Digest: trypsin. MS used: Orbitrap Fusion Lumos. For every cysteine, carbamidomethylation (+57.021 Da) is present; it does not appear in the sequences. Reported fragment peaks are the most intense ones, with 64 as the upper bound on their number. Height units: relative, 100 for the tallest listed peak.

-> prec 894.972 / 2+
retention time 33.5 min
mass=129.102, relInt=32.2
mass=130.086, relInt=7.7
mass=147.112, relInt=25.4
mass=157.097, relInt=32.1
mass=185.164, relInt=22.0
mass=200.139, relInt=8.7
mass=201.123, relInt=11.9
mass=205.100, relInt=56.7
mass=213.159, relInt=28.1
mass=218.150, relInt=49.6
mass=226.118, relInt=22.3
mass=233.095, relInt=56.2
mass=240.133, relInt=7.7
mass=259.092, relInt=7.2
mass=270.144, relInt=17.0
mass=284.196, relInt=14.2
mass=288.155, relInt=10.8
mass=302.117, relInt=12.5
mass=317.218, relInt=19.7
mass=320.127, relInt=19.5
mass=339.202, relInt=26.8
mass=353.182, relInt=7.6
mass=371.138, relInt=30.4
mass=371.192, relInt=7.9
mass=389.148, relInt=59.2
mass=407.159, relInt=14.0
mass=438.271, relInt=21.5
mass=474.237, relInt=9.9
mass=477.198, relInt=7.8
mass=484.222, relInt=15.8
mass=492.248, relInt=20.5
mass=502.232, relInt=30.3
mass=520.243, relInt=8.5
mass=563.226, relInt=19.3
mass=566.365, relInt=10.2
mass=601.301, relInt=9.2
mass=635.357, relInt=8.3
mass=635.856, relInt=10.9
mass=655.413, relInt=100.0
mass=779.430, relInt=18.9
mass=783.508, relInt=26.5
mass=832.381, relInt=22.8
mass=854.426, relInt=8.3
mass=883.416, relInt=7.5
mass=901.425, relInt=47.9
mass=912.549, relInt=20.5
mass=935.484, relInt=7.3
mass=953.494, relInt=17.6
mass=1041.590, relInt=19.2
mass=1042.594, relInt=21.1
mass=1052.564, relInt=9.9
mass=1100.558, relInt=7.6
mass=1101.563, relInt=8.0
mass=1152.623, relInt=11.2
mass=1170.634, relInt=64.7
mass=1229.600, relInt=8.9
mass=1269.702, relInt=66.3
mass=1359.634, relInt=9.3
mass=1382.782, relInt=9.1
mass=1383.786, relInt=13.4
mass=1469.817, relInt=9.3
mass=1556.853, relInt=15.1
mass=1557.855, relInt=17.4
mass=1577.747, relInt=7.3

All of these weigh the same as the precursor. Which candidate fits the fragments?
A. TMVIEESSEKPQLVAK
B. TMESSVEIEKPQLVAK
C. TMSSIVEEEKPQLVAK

The answer is C, TMSSIVEEEKPQLVAK. Matched fragment ions of the b and y series: 9 for A, 9 for B and 18 for C.

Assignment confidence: 99%
Peak annotations: y1-18 (129.102), y1-17 (130.086), y1 (147.112), internal-IV-28 (185.164), y2-18 (200.139), y2-17 (201.123), a2 (205.100), internal-IV (213.159), y2 (218.150), internal-PQ (226.118), b2 (233.095), internal-EE (259.092), internal-SSI-18 (270.144), internal-LVA (284.196), internal-SSI (288.155), b3-18 (302.117), y3 (317.218), b3 (320.127), internal-PQL (339.202), b4-18 (389.148), b4 (407.159), internal-PQLV (438.271), a5 (492.248), b5-18 (502.232), b5 (520.243), b6-18 (601.301), y11^2+ (635.357), y11^2+ isotope (635.856), y6 (655.413), y7 (783.508), y8 (912.549), y9 (1041.590), y9 isotope (1042.594), y10-18 (1152.623), y10 (1170.634), y11 (1269.702), b12 (1359.634), y12 (1382.782), y12 isotope (1383.786), y13 (1469.817), y14 (1556.853), y14 isotope (1557.855)